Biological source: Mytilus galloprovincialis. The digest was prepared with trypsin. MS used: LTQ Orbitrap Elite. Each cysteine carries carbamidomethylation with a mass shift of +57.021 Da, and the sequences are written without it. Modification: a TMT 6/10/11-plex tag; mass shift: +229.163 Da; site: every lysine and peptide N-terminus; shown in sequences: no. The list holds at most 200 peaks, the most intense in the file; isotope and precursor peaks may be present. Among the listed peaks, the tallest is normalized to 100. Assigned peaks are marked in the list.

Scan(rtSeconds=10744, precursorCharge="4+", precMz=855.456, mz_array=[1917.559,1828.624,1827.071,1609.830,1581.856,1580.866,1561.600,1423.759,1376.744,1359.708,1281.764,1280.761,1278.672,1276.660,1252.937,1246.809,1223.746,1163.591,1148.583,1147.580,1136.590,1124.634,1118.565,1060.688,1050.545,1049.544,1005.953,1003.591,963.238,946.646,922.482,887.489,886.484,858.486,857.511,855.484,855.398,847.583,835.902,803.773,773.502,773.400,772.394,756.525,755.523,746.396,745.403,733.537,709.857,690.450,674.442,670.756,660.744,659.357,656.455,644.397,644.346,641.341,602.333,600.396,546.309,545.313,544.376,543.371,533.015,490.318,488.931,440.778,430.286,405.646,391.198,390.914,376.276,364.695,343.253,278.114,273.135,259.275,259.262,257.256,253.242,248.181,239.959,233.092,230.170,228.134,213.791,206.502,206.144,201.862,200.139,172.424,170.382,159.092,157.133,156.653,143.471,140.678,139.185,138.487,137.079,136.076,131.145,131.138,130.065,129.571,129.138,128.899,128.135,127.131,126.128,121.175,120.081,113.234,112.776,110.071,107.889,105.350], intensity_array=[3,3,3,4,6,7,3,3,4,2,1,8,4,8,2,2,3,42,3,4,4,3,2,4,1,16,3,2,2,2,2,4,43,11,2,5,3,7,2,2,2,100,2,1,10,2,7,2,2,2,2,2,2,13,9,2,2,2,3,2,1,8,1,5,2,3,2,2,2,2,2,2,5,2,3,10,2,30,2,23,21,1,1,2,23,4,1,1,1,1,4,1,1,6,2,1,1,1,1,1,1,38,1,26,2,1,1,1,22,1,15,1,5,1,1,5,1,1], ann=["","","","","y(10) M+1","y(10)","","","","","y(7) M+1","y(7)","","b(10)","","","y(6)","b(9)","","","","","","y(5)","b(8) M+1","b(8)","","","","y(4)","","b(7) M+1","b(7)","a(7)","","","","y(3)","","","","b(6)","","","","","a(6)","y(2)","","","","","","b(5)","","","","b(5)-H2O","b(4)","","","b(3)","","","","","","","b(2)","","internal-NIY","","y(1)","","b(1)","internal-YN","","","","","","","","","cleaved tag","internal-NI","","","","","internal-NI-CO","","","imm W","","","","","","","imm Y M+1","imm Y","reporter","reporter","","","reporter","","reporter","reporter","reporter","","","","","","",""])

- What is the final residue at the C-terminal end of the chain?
  K, that is, lysine.

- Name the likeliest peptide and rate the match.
  ISN[+0.9840]GGNIYNIVYNWGNEGYNVNKK 0.99

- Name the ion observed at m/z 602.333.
  The ion at m/z 602.333 is b(4), corresponding to the first 4 residues (ISNG), charge 1+.